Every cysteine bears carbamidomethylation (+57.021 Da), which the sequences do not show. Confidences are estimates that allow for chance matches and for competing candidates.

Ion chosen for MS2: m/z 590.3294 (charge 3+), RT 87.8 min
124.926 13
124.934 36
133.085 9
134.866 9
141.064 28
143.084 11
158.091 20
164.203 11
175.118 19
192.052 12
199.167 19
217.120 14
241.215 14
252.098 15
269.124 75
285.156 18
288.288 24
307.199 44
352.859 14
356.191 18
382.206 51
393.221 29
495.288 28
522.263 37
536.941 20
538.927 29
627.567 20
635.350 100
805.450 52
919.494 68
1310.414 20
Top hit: [Carbamyl]-PQLLQNINGIIEAFR
Estimated confidence: 0.70
Lower-ranked matches: none close
Peak labels: y5 (635.350); b2 (269.124); y8 (919.494); y7 (805.450); b3 (382.206); y4 (522.263); y3 (393.221); b4 (495.288); b1 (141.064); y1-NH3 (158.091); y1 (175.118); internal ING (285.156); internal LQN (356.191); b2-NH3 (252.098)

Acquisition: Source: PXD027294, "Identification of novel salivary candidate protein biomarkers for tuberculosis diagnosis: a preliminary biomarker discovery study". The specimen is from Homo sapiens. The sample: material: saliva. The digest was prepared with trypsin. Acquisition details: instrument Q Exactive, fragmentation HCD.